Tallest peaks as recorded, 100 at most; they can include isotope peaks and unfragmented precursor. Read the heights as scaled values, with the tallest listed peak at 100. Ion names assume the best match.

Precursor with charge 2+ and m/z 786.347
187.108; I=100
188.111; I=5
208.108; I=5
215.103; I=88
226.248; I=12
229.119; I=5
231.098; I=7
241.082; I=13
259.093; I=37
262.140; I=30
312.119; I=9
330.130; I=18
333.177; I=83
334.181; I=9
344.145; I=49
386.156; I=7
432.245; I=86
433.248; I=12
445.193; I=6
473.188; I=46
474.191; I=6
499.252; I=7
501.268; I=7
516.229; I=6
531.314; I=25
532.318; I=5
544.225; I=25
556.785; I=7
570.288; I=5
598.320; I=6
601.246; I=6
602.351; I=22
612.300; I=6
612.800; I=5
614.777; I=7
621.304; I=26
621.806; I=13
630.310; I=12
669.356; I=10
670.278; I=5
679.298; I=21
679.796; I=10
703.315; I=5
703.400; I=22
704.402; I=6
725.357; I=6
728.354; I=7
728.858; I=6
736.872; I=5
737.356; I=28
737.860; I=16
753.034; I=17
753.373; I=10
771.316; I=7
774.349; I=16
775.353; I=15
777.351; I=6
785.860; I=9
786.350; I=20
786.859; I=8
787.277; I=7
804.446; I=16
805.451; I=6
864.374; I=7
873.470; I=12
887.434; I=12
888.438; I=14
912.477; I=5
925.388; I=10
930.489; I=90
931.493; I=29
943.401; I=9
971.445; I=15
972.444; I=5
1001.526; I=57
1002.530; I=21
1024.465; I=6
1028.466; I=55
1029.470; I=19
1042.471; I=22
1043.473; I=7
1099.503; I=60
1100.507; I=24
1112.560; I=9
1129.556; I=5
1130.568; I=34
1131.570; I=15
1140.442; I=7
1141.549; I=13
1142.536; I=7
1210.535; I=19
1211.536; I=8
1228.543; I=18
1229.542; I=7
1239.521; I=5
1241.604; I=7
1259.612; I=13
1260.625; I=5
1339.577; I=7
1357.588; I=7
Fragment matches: 262.140 = y2 +DK, 333.177 = y3 +A, 432.245 = y4 +V, 531.314 = y5 +V, 602.351 = y6 +A, 703.400 = y7 +T, 804.446 = y8 +T, 971.445 = y9 +S(ph), 1028.466 = y10 +G, 1099.503 = y11 +A, 1228.543 = y12 +E, 614.777 = y12^2+, 1357.588 = y13 +E, 679.298 = y13^2+, 215.103 = b2 +DV, 344.145 = b3 +E, 473.188 = b4 +E, 544.225 = b5 +A, 601.246 = b6 +G, 1140.442 = b11, 1239.521 = b12 +V, 873.470 = y9-H3PO4, 930.489 = y10-H3PO4, 1001.526 = y11-H3PO4, 501.268 = y11-H3PO4^2+, 1130.568 = y12-H3PO4, 1210.535 = y12-H2O, 1259.612 = y13-H3PO4, 1339.577 = y13-H2O, 630.310 = y13-H3PO4^2+, 771.316 = b8-H3PO4, 943.401 = b10-H3PO4, 1042.471 = b11-H3PO4, 187.108 = a2, 445.193 = a4, 516.229 = a5, 737.356 = precursor-H3PO4^2+, 786.350 = precursor^2+, 229.119 = int VE, 231.098 = int EE-CO, 241.082 = int EE-H2O, 259.093 = int EE, 312.119 = int EEA-H2O, 330.130 = int EEA, 188.111 = a2 isotope, 334.181 = y3 isotope, 433.248 = y4 isotope, 474.191 = b4 isotope, 532.318 = y5 isotope, 679.796 = y13^2+ isotope, 704.402 = y7 isotope, 737.860 = precursor-H3PO4^2+ isotope, 805.451 = y8 isotope, 931.493 = y10-H3PO4 isotope, 972.444 = y9 isotope, 1002.530 = y11-H3PO4 isotope, 1029.470 = y10 isotope, 1043.473 = b11-H3PO4 isotope, 1100.507 = y11 isotope, 1131.570 = y12-H3PO4 isotope, 1211.536 = y12-H2O isotope, 1229.542 = y12 isotope, 1260.625 = y13-H3PO4 isotope
Possible sequences: {"DVEEAGS(ph)TTAVVADK": "confident"}
Modifications: phosphorylation on S7
Elemental formula: C61H103N16O30P
Calculated mass: 1570.6764 Da
Backbone bonds with an ion: 12 of 14
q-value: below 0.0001
Residues whose order the peaks leave open: D1-V2, D14-K15

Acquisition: The sample comes from Arabidopsis thaliana. The sample: strain: Col-0; genotype: wild type; material: shoot; treatment: abscisic acid (ABA); dose: 50 µM; time: 90 min; extract: phosphopeptide enrichment (HAMMOC). Proteins were proteolysed with trypsin. The instrument was Q Exactive, and the fragmentation method was HCD.